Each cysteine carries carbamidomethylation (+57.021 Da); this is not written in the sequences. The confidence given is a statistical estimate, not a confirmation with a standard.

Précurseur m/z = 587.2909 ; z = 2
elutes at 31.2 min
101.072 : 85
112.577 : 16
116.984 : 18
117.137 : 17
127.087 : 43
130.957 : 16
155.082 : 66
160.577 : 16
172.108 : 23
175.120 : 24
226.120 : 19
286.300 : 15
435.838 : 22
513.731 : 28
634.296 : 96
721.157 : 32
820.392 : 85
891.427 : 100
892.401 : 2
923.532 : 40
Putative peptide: GPQASVGELCR
P(correct): 0.99
Mods: only the fixed ones
Calculated monoisotopic mass: 1172.5608 Da
Precursor error: +5.5 ppm
Matched intensity: 68%
Cleavages seen: 5 of 10
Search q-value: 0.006
Peaks accounted for:
| m/z | ion |
|---|---|
| 891.427 | y8 |
| 634.296 | y5 |
| 101.072 | imm(Q) |
| 820.392 | y7 |
| 155.082 | b2 |
| 127.087 | a2 |
| 175.120 | y1 |
| 226.120 | internal PQ |

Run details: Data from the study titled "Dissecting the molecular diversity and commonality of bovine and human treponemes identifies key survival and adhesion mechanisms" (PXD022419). Sample details: material: cell pellet. The proteins were cleaved with trypsin. Data acquired on Q Exactive.